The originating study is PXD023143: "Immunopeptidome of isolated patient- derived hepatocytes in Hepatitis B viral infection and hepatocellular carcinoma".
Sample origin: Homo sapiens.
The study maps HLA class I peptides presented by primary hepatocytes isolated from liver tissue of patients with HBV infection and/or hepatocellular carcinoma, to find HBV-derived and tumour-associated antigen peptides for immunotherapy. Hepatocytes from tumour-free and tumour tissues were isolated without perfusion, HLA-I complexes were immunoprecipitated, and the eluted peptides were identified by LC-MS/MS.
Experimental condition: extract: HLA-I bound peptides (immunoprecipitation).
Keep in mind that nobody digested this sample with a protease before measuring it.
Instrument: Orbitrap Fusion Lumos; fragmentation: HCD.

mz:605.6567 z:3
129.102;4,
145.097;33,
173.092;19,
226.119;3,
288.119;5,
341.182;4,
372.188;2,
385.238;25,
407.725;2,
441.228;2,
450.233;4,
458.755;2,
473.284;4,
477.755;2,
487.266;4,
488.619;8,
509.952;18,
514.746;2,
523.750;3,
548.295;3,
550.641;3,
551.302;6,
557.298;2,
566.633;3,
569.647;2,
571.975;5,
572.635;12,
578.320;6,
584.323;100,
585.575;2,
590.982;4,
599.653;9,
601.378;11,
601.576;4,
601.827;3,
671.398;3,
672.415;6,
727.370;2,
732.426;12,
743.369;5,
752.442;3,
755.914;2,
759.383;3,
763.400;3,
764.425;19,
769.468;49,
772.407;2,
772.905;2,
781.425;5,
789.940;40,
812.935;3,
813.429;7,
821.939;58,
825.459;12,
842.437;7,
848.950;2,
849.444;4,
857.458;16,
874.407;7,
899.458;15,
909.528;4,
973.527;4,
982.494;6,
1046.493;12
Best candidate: TADGERLVGM[+15.9949]PAKRQAV
Estimated confidence: 99%
Formula: C75H131N25O25S | Mass error: +0.8 ppm | Share of listed intensity explained: 85% | Bond coverage: 12 of 16 | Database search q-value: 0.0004 | Protein match: Stress-70 protein, mitochondrial (HSPA9, P38646) | Residues: 94-110 | Species: Homo sapiens | Neutral mass: 1813.948 Da
Explained peaks:
129.102;4 (?),
145.097;33 (a2),
173.092;19 (b2),
226.119;3 (?),
288.119;5 (b3),
341.182;4 (?),
372.188;2 (b7^2+),
385.238;25 (y7^2+),
407.725;2 (?),
441.228;2 (b9-H2O^2+),
450.233;4 (b9^2+),
458.755;2 (y8^2+),
473.284;4 (y4),
477.755;2 (?),
487.266;4 (y9^2+),
488.619;8 (?),
509.952;18 (y14^3+),
514.746;2 (b10-H2O^2+),
523.750;3 (b10^2+),
548.295;3 (y15^3+),
550.641;3 (?),
551.302;6 (?),
557.298;2 (?),
566.633;3 (?),
569.647;2 (?),
571.975;5 (y16^3+),
572.635;12 (?),
578.320;6 (?),
584.323;100 (precursor-CH4SO^3+),
585.575;2 (?),
590.982;4 (?),
599.653;9 (precursor-H2O^3+),
601.378;11 (y5),
601.576;4 (?),
601.827;3 (?),
671.398;3 (y12^2+),
672.415;6 (y6),
727.370;2 (?),
732.426;12 (y14-CH4SO^2+),
743.369;5 (b7),
752.442;3 (y7-NH3),
755.914;2 (y14-NH3^2+),
759.383;3 (?),
763.400;3 (?),
764.425;19 (y14^2+),
769.468;49 (y7),
772.407;2 (?),
772.905;2 (?),
781.425;5 (?),
789.940;40 (y15-CH4SO^2+),
812.935;3 (y15-H2O^2+),
813.429;7 (y15-NH3^2+),
821.939;58 (y15^2+),
825.459;12 (y16-CH4SO^2+),
842.437;7 (b8),
848.950;2 (y16-NH3^2+),
849.444;4 (b16^2+),
857.458;16 (y16^2+),
874.407;7 (?),
899.458;15 (b9),
909.528;4 (y9-CH4SO),
973.527;4 (y9),
982.494;6 (b10-CH4SO),
1046.493;12 (b10)